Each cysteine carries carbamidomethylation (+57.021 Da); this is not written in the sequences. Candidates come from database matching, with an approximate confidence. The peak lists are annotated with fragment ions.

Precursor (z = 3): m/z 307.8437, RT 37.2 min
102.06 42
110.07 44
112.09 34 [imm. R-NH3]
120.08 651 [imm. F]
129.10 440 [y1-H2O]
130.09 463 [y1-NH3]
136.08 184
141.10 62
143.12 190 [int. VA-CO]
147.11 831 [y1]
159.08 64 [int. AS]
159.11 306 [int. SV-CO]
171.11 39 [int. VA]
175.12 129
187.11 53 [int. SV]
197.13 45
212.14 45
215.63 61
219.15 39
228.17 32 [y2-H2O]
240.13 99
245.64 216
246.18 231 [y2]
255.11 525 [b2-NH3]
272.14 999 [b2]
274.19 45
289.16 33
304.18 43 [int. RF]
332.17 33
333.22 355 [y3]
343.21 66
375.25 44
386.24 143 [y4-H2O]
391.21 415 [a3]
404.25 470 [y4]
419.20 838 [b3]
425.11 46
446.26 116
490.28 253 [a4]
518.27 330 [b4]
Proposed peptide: DRFVASVK (very high)
Modifications: none | Chemical formula: C41H68N12O12 | Precursor mass error: +1.4 ppm | Explained intensity: 85% | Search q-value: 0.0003 | Neutral mass: 920.509 Da | Stretches of unproven order: D1-R2

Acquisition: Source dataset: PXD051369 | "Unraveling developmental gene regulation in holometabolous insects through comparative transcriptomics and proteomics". The biological material was derived from Bombyx mori. Experimental condition: material: whole animal; time: pupa, day 3 post-pupation; stage: pupa. Digestion protease: trypsin. MS/MS on Orbitrap Exploris 480, fragmentation by HCD.